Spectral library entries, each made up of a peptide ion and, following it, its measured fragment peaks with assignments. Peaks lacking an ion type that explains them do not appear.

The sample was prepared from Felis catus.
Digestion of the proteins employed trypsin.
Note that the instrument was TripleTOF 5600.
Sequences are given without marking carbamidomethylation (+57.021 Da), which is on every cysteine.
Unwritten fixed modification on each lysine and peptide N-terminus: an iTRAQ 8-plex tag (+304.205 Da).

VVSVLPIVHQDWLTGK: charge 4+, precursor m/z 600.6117
110.073 32 H immonium
159.092 15 W immonium
305.202 13 y3(2+)
305.212 20 cleaved tag
376.280 11 a1
404.278 100 b1
451.317 29 y1
475.347 8 a2
503.357 24 b2
508.331 36 y2
572.367 8 b3-18
590.381 55 b3
609.382 40 y3
671.450 24 b4-18
689.450 31 b4
908.539 13 y5
ID confidence: 99%

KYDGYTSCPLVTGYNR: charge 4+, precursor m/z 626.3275
133.045 25 C(cam) immonium
136.076 51 Y immonium
158.095 10 y1-17
175.119 21 y1
183.150 31 PL-28 internal
211.144 19 PL internal
272.135 14 y2-17
278.113 9 YN internal
305.211 16 cleaved tag
322.139 10 GYT internal
435.202 9 y3-17
509.254 23 y4
610.302 100 y5
618.348 43 b5(2+)
660.369 8 b6-17(2+)
668.865 14 b6(2+)
703.379 18 b7-18(2+)
709.366 78 y6
712.399 9 b7(2+)
737.504 26 b1
902.475 11 y8-17
919.491 25 y8
1015.607 61 b3
1072.620 45 b4
1207.699 8 a5
1235.681 9 b5
1555.812 28 a8
1565.786 16 b8-18
1583.819 20 b8
ID confidence: 99%

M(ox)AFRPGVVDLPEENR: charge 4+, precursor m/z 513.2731
175.119 31 y1
272.135 14 y2-17
418.205 31 y3
452.245 15 b1
459.288 13 b2-64
540.302 16 b7(2+)
547.246 60 y4
644.306 100 y5
647.354 20 b9(2+)
ID confidence: 99%

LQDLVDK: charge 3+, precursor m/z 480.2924
357.174 6 QDL internal
390.304 7 a1
418.296 72 b1
451.310 51 y1
546.347 13 b2
566.345 55 y2
644.362 6 b3-17
661.381 100 b3
665.425 10 y3
746.465 8 a4
774.477 11 b4
ID confidence: 98%

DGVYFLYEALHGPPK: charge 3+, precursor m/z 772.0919
110.071 60 H immonium
127.085 12 GP-28 internal
136.077 39 Y immonium
155.083 11 GP internal
323.221 15 y3(2+)
420.245 54 b1
451.322 34 y1
477.254 26 b2
548.341 26 a3
548.376 36 y2
576.328 40 b3
645.426 37 y3
702.441 86 y4
739.387 75 b4
839.516 12 y5
858.463 29 a5
886.466 16 b5
952.589 11 y6
999.529 100 b6
1162.597 34 b7
1291.676 31 b8
1475.775 13 b10
ID confidence: 99%

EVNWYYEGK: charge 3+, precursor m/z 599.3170
136.075 92 Y immonium
159.092 69 W immonium
305.213 17 cleaved tag
406.255 9 a1
434.251 81 b1
451.317 78 y1
505.333 6 a2
508.332 21 y2
533.323 20 b2
619.383 7 a3
637.385 15 y3
647.362 100 b3
800.442 11 y4
805.449 17 a4
833.452 27 b4
ID confidence: 99%